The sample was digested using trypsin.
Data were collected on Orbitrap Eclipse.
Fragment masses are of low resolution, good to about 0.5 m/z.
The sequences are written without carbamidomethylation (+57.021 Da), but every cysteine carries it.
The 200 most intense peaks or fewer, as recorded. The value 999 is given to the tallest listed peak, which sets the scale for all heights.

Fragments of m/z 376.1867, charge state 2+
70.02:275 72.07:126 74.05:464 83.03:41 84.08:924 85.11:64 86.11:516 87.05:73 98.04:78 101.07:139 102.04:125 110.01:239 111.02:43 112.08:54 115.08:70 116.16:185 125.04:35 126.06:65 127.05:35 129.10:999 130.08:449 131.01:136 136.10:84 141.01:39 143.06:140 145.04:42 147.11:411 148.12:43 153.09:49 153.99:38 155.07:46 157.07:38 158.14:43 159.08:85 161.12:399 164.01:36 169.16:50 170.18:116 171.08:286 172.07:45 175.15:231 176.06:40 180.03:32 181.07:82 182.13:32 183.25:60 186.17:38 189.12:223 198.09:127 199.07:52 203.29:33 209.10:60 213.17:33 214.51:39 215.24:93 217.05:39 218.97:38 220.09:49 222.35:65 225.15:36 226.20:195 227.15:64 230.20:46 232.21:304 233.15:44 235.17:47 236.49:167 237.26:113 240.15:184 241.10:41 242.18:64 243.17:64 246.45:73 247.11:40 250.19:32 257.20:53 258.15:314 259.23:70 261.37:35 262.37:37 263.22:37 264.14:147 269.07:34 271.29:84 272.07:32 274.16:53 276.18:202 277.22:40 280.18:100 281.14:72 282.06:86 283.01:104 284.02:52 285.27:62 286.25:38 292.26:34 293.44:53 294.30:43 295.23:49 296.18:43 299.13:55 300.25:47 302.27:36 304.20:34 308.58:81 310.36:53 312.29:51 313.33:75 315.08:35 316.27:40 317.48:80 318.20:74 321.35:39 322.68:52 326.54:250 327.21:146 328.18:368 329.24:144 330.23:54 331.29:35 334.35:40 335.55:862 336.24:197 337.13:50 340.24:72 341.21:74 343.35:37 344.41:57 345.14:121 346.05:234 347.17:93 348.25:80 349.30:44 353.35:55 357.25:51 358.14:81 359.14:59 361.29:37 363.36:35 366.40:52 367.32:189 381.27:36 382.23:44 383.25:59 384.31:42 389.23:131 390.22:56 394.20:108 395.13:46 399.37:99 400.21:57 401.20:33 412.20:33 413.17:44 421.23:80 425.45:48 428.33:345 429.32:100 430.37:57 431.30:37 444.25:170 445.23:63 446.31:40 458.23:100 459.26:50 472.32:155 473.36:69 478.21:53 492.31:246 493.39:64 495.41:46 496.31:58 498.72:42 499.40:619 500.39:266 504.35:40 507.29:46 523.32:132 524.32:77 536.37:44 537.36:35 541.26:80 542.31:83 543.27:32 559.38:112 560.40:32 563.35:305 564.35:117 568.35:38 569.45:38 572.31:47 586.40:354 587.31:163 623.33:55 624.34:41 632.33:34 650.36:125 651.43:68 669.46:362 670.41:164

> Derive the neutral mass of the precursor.
750.359 Da. Working: subtract the proton mass 1.00728 from the m/z, then multiply by 2.

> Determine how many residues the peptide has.
Residues: 7.

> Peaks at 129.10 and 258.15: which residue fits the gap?
With a residue mass of 129.04, glutamate (E) matches the gap of 129.05.

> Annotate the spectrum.
147.11 [y1 +K], 129.10 [b2 +AG], 258.15 [b3 +E], 345.14 [b4 +S], 458.23 [b5 +L], 276.18 [y2-H2O], 389.23 [y3-H2O], 240.15 [b3-H2O], 327.21 [b4-H2O], 101.07 [a2], 367.32 [precursor-H2O++], 86.11 [L/I immonium]

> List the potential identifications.
AGESLM[Oxidation]K
Reliability: 85%

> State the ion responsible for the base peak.
m/z 129.10 is b2: the first 2 residues (AG), charge 1+.